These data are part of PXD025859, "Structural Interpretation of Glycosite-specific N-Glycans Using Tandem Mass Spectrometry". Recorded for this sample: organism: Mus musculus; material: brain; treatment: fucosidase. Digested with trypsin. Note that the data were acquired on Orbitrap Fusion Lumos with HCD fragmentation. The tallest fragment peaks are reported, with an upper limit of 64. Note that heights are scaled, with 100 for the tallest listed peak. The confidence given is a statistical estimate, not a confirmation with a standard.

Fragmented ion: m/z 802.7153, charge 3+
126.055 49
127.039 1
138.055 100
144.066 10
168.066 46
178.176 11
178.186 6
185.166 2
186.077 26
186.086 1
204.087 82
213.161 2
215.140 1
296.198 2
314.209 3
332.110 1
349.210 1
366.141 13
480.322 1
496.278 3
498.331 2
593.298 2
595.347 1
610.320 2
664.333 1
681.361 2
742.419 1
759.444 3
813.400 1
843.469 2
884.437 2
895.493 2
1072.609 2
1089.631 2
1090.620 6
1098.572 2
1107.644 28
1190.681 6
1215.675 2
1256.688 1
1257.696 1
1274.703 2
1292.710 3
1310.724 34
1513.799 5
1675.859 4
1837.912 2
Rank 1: VLTLAN(HexNAc4Hex3)FTTK
Assignment confidence: 0.90
Elemental formula: C101H168N16O50
Mass error: +6.0 ppm
Backbone bonds with an ion: 6 of 9
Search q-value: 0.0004
Protein match: Thy-1 membrane glycoprotein (Thy1, P01831)
Location: 89-98
Species: Mus musculus
Neutral mass: 2405.124 Da
Order not shown by the fragments: V1-L2, T8-K10
Peak assignments:
126.055 49 ?
127.039 1 ?
138.055 100 HexNAc fragment
144.066 10 HexNAc fragment
168.066 46 HexNAc-2H2O
178.176 11 ?
178.186 6 ?
185.166 2 a2
186.077 26 HexNAc-H2O
186.086 1 internal AN
204.087 82 HexNAc
213.161 2 b2
215.140 1 internal LT
296.198 2 b3-18
314.209 3 b3
332.110 1 ?
349.210 1 y3
366.141 13 HexHexNAc
480.322 1 b5-18
496.278 3 y4
498.331 2 b5
593.298 2 y5-17
595.347 1 b6-17
610.320 2 y5
664.333 1 y6-17
681.361 2 y6
742.419 1 b7-17
759.444 3 b7
813.400 1 ?
843.469 2 b8-17
884.437 2 ?
895.493 2 y8
1072.609 2 ?
1089.631 2 ?
1090.620 6 ?
1098.572 2 ?
1107.644 28 Y0
1190.681 6 ?
1215.675 2 ?
1256.688 1 ?
1257.696 1 ?
1274.703 2 ?
1292.710 3 ?
1310.724 34 Y1
1513.799 5 Y2
1675.859 4 Y3
1837.912 2 Y4